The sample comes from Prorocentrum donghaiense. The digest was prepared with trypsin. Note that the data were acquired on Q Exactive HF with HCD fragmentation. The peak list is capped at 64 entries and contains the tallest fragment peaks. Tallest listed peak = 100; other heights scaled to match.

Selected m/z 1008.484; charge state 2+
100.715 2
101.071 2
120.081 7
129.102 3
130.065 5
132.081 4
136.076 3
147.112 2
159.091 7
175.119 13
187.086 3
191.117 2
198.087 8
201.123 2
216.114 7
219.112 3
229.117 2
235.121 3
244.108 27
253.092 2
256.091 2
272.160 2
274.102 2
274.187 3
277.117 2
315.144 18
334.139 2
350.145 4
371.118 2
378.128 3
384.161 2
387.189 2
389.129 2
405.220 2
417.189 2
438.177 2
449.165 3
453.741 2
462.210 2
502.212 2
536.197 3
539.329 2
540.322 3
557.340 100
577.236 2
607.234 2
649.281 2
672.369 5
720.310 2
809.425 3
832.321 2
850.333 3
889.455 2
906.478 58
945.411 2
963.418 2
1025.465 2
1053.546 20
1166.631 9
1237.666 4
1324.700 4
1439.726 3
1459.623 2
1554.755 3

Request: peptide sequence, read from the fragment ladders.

The precursor m/z of 1008.484 at charge 2+ translates to a neutral mass of 2014.953 Da.

The y-ion series, read from the C-terminus, with a start of 19.018 (water plus a proton):
y1 175.119: +156.101 = R
y2 274.187: +99.068 = V
y(n) 557.340: +283.153 = residues not identified by this step
y(n) 672.369: +115.029 = D
y(n) 809.425: +137.056 = H
y(n) 906.478: +97.053 = P
y(n) 1053.546: +147.068 = F
y(n) 1166.631: +113.085 = L/I
y(n) 1237.666: +71.035 = A
y(n) 1324.700: +87.034 = S
y(n) 1439.726: +115.026 = D
y(n) 1554.755: +115.029 = D
From the final y ion to the full peptide (MH+): 461.21 = residues not identified by this step

b series from the N-terminal end, starting value H+ (1.007):
b2 244.108: +243.101 = a gap that fits D + Q, or E + N, or G + W (order open)
b3 315.144: +71.036 = A
b4 462.210: +147.066 = F
b5 577.236: +115.026 = D
b(n) 850.333: +273.097 = a gap that fits S + W (order open)
b(n) 963.418: +113.085 = L/I
b(n) 1459.623: +496.205 = residues not identified by this step

Sequence with mass gaps: <243.101>AFDDSALFPHD<283.153>VR. L is written for L/I.

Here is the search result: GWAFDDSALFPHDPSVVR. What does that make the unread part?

The gap of 243.101 is GW, calculated 243.101.
The gap of 283.153 is PSV, calculated 283.153.
Peptide mass: 2014.954 Da (calculated).

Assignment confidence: 99%
Annotated peaks: 175.119 = y1 | 274.187 = y2 | 557.340 = y5 | 672.369 = y6 | 809.425 = y7 | 906.478 = y8 | 1053.546 = y9 | 1166.631 = y10 | 1237.666 = y11 | 1324.700 = y12 | 1439.726 = y13 | 1554.755 = y14 | 244.108 = b2 | 315.144 = b3 | 462.210 = b4 | 577.236 = b5 | 850.333 = b8 | 963.418 = b9 | 1459.623 = b13 | 539.329 = y5-H2O | 889.455 = y8-NH3 | 832.321 = b8-H2O | 945.411 = b9-H2O | 216.114 = a2 | 191.117 = internal AF-CO | 219.112 = internal AF | 235.121 = internal PH | 253.092 = internal HD | 256.091 = internal DSA-H2O | 272.160 = internal SAL | 274.102 = internal DSA | 334.139 = internal AFD | 350.145 = internal PHD | 378.128 = internal FDD | 387.189 = internal DSAL | 389.129 = internal DDSA | 449.165 = internal AFDD | 120.081 = Imm-F | 159.091 = Imm-W